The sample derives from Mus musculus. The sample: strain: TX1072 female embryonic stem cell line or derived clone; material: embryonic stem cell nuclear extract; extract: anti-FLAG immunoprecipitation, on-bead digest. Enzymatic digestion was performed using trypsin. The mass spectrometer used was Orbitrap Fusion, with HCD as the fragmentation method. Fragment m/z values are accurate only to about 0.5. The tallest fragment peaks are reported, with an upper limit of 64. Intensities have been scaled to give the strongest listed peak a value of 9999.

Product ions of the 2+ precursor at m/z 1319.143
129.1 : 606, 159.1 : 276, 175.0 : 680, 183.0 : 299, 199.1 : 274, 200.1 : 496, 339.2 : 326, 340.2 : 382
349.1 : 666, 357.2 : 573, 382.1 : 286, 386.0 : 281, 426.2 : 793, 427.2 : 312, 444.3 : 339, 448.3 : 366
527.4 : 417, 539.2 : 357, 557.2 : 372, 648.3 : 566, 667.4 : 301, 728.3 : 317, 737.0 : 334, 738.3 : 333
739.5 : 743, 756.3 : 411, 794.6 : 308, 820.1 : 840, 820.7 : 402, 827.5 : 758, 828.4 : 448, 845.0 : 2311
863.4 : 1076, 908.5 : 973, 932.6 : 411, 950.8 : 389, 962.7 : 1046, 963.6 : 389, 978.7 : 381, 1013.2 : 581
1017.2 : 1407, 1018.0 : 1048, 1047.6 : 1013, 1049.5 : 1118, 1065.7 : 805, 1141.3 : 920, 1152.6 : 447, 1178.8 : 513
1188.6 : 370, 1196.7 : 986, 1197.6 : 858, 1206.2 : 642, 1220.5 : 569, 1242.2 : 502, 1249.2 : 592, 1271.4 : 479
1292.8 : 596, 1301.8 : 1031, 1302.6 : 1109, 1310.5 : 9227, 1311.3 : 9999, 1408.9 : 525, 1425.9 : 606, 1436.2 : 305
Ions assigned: y1 +R = 175.0, y3 +SS = 349.1, y4 +V = 448.3, y6 +AE = 648.3, y8 +SQ = 863.4, y9 +V = 962.7, y10 +S = 1049.5, y11 +F = 1196.7, y22(2+) = 1141.3, b3 +QVE = 357.2, b4 +S = 444.3, b5 +L = 557.2, b7 +KA = 756.3, b8 +A = 827.5, b3-H2O = 339.2, b3-NH3 = 340.2, b4-H2O = 426.2, b5-H2O = 539.2, b6-H2O = 667.4, b7-H2O = 738.3, b7-NH3 = 739.5, b11-H2O = 1065.7, a2 = 200.1, a7 = 728.3, precursor-H2O(2+) = 1310.5, b8+i = 828.4, y9+i = 963.6, y11+i = 1197.6
Putative IDs:
  QVESLKAANAAENDFSVSQAEVSSR, 0.99
Modifications: none | Calculated monoisotopic mass: 2636.2678 Da | Cleavages seen: 13 of 24 | Protein match: ATP-binding cassette sub-family F member 1 (Abcf1, Q6P542) | Protein positions: 262-286 | Organism: Mus musculus | Residues whose order the peaks leave open: Q1-E3, K6-A7, N9-D14, S18-Q19, A20-E21